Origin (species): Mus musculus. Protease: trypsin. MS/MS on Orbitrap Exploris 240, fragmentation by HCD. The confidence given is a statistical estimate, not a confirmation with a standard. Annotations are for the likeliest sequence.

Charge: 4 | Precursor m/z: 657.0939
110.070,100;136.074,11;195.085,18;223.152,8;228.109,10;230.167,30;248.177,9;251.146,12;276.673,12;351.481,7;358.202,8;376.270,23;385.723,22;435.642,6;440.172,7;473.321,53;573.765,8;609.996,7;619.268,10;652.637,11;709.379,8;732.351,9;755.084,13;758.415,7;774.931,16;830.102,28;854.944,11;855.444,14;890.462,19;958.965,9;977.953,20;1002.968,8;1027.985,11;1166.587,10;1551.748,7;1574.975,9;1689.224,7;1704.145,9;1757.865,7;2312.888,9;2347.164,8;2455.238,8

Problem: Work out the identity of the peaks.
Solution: y1 +K[TMT6plex] (376.270); y2 +P (473.321); y11++ (774.931); y12++ +C[Carbamidomethyl] (854.944); y13++ +A (890.462); y17+++ (830.102); b2 +HG (195.085); b3++ +K[TMT6plex] (276.673); b4++ +Y (358.202); b8++ (619.268); b10++ +LL (732.351); b14++ (977.953); int GK[TMT6plex]YM (709.379); immonium H (110.070); immonium Y (136.074); whole tag (230.167); y12++ isotope (855.444)

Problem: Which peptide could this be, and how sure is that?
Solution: HGK[TMT6plex]YMAC[Carbamidomethyl]C[Carbamidomethyl]LLYRGDVVPK[TMT6plex], probability 0.99

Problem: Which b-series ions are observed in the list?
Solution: b2, b3, b4, b8, b10 and b14.

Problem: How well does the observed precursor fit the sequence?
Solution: Expected m/z 657.1022; deviation -12.6 ppm.

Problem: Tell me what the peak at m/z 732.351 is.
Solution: At m/z 732.351: b10++, corresponding to the first 10 residues (HGKYMACCLL), charge 2+.

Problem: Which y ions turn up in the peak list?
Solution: y1, y2, y11, y12, y13 and y17.